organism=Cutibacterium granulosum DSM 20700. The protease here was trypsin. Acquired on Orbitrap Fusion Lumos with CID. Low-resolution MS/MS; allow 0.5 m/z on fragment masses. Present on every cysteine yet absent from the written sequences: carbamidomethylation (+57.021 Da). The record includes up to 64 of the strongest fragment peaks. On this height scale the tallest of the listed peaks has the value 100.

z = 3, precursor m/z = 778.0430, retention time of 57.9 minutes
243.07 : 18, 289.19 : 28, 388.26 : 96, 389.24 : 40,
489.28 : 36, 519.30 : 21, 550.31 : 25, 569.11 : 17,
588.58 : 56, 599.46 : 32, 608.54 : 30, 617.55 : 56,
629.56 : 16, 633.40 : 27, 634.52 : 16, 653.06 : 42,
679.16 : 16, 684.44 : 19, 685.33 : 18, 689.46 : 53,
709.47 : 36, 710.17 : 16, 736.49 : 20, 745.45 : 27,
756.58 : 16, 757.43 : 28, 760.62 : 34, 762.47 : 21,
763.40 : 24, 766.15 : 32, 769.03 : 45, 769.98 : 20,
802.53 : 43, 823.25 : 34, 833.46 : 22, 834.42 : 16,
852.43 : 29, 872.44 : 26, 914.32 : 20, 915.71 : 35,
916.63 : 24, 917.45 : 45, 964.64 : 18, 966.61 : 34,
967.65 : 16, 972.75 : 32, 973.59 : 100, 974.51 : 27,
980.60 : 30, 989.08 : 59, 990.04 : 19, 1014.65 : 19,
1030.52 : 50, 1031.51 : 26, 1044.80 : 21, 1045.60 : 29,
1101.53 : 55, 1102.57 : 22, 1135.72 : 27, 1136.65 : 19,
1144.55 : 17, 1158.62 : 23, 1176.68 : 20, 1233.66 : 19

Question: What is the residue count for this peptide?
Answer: Length: 21 residues.

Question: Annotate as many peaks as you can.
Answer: y4 (388.26); y5 (519.30); y6 (633.40); y7 (762.47); y8 (833.46); y9 (980.60); y11++ (599.46); y13++ (709.47); y14++ (766.15); y18++ (989.08); y19++ (1045.60); b2 (243.07); b7 (802.53); b8 (915.71); b9 (972.75); b10 (1135.72); y7-NH3 (745.45); b8 isotope (916.63); b10 isotope (1136.65)

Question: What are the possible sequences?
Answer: LELPIHVIGYGCM(ox)AENMPSGK [very strong, 99%]

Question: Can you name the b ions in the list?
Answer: b2, b7, b8, b9 and b10.

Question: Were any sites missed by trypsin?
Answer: No site was missed.

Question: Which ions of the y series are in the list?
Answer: y4, y5, y6, y7, y8, y9, y11, y13, y14, y18 and y19.

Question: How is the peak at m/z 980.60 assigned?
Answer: The ion at m/z 980.60 is y9, corresponding to the last 9 residues (MAENMPSGK), charge 1+.